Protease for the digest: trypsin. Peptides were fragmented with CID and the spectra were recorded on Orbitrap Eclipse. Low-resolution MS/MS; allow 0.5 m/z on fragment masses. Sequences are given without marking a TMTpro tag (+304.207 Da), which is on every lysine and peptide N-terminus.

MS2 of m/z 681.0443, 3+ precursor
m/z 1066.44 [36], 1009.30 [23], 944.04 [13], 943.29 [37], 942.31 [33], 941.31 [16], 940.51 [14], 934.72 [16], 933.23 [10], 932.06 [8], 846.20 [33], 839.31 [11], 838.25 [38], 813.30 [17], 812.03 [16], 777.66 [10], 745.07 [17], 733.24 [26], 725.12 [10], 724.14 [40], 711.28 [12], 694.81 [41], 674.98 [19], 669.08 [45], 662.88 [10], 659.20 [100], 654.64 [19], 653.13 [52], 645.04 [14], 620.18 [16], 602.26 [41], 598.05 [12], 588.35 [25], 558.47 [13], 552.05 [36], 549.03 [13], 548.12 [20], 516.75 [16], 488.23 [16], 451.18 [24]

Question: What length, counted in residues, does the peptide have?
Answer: It has 13 residues.

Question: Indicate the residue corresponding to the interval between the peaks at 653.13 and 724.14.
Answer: The spacing comes out at 71.01. That corresponds to alanine (A), residue mass 71.04.

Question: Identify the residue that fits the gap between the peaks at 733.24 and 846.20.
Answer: A difference of 112.96 is observed; it matches leucine or isoleucine (L/I), residue mass 113.08.

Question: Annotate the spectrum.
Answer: 451.18 is y1; 552.05 is y2; 653.13 is y3; 724.14 is y4; 838.25 is y5; 488.23 is y6++; 516.75 is y7++; 598.05 is y8++; 654.64 is y9++; 711.28 is y10++; 620.18 is b3; 733.24 is b4; 846.20 is b5; 1009.30 is b6; 1066.44 is b7; 602.26 is b8++; 659.20 is b9++; 694.81 is b10++; 745.07 is b11++; 674.98 is parent-H2O+++; 725.12 is y4 isotope; 839.31 is y5 isotope

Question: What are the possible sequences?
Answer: DAEIIYGHNATTK
Confidence: very strong

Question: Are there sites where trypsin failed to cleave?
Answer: No, none.

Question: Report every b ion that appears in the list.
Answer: b3, b4, b5, b6, b7, b8, b9, b10 and b11.

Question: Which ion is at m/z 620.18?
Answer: The ion b3 gives the peak at m/z 620.18; it corresponds to the first 3 residues (DAE), charge 1+.